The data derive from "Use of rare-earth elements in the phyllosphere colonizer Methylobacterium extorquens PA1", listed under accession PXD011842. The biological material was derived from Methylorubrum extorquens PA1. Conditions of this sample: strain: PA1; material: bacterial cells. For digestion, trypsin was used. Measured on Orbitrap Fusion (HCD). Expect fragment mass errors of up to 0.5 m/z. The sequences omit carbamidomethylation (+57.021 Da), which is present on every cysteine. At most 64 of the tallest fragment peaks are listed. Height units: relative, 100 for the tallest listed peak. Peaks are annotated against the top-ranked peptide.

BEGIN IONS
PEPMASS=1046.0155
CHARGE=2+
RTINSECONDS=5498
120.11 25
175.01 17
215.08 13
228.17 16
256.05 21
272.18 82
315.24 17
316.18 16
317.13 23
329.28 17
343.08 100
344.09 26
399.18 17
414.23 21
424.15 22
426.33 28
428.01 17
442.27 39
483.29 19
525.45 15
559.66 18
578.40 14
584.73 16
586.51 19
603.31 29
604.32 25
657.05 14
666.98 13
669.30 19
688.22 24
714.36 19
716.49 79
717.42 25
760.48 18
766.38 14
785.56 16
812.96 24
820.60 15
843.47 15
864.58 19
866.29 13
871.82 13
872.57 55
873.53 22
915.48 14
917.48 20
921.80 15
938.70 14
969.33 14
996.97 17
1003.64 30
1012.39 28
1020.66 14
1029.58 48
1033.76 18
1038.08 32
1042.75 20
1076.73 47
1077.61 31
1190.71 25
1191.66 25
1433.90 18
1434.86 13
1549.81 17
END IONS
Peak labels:
120.11: immonium F
215.08: b2
228.17: y2-H2O
272.18: b3
315.24: a4
317.13: y3
343.08: b4
414.23: a5
442.27: b5
603.31: y6
716.49: y7
872.57: y9
873.53: y9 13C
1076.73: y11
1077.61: y11 13C
1190.71: y12
1433.90: y14
1434.86: y14 13C
Likeliest peptide: DVGAVTDGWNGFGVLNTAAAR [99%]
Modifications: none
Calculated monoisotopic mass: 2090.0181 Da
Error: -0.8 ppm
Intensity explained: 42%
Cleavages seen: 11 of 20
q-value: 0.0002
Precursor neutral mass: 2090.016 Da
Residues whose order the peaks leave open: D1-V2, T6-D7, G8-W9, G11-F12, G13-V14, N16-A18, A19-R21